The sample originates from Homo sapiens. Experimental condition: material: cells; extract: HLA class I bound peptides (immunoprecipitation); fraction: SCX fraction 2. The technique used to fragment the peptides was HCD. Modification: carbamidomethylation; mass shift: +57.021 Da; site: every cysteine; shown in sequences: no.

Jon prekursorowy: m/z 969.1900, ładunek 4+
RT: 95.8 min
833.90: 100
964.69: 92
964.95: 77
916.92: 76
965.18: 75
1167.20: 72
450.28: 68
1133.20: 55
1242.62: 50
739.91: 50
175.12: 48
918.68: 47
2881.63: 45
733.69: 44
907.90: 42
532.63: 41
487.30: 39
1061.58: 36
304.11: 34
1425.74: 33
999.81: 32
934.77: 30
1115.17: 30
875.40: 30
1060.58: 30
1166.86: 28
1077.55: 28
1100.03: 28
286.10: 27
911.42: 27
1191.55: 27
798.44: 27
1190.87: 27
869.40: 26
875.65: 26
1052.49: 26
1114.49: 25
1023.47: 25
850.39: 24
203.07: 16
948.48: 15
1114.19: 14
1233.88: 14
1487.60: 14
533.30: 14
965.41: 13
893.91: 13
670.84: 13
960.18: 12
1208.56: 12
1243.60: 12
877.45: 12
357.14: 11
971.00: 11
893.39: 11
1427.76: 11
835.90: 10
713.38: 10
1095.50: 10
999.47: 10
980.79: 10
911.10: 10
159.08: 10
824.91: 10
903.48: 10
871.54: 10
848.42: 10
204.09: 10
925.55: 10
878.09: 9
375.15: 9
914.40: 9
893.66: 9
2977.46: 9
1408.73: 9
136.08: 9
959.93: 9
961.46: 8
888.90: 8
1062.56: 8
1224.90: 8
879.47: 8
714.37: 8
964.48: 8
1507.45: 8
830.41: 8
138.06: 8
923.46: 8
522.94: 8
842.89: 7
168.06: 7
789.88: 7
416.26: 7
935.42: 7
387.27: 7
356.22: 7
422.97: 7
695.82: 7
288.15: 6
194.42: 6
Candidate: SDTATGGESAGHATSSQEPSGCSDQRPAEDLNIRVER picked at isotope +1 (prob. 90%)
PTMs: only the fixed ones; Molecular formula: C152H246N52O65S; Calculated monoisotopic mass: 3871.7263 Da; Intensity explained: 36%; Protein match: UBX domain-containing protein 4 (UBXN4, Q92575); Residues: 165-201; Taxon: Homo sapiens; Measured neutral mass: 3872.731 Da (M+1 peak)
Identified fragments:
mz,ion
175.12,y1
450.28,y7 2+
798.44,y13 2+
532.63,y13 3+
1100.03,y19 2+
733.69,y19 3+
848.42,y22 3+
911.10,y24 3+
934.77,y25 3+
999.47,y27 3+
1114.19,y31 3+
1133.20,y32 3+
1166.86,y33 3+
203.07,b2
304.11,b3
375.15,b4
1487.60,b30 2+
286.10,b3-H2O
357.14,b4-H2O
964.69,prec-NH3 4+
964.95,prec-NH3 4+ iso1
999.81,y27 3+ iso1
1167.20,y33 3+ iso1